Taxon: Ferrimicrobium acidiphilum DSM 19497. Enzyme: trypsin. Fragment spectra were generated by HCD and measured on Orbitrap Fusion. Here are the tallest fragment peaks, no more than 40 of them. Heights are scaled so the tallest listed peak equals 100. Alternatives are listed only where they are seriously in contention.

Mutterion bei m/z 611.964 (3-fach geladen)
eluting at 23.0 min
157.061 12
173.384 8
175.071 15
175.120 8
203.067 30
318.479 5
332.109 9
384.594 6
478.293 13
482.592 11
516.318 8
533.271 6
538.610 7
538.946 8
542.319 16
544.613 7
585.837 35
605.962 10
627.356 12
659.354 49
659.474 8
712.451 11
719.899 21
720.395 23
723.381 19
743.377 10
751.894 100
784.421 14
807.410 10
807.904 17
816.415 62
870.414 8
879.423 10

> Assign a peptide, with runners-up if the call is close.
SDEGQM(+15.99)SQSRPVLIDR
Posterior probability: 0.99

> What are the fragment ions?
175.120 = y1, 516.318 = y4, 478.293 = y8²⁺, 542.319 = y9²⁺, 585.837 = y10²⁺, 659.354 = y11²⁺, 723.381 = y12²⁺, 751.894 = y13²⁺, 816.415 = y14²⁺, 544.613 = y14³⁺, 203.067 = b2, 332.109 = b3, 627.356 = y11-CH4SO²⁺, 719.899 = y13-CH4SO²⁺, 743.377 = y13-NH3²⁺, 784.421 = y14-CH4SO²⁺, 807.410 = y14-H2O²⁺, 807.904 = y14-NH3²⁺, 175.071 = a2, 605.962 = p-H2O³⁺, 720.395 = y13-CH4SO²⁺ isotope